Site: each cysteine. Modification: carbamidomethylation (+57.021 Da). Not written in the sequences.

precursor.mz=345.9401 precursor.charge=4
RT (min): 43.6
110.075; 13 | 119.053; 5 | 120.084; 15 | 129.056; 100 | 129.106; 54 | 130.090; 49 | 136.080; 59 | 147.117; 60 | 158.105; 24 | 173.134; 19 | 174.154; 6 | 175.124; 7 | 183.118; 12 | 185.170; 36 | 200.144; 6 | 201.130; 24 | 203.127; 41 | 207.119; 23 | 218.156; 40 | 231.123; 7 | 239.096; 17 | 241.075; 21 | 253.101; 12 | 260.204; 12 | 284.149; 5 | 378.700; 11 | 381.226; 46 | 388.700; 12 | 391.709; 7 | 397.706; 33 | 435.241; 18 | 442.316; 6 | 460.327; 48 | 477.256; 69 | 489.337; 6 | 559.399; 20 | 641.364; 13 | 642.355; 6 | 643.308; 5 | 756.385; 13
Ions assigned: nothing assigned
Potential peptides: {"LVHKFDLM(+15.99)YAK": "weak, 60%"}

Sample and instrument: The sample was prepared from Homo sapiens. The protein sample was treated with trypsin for digestion. Fragmentation: HCD.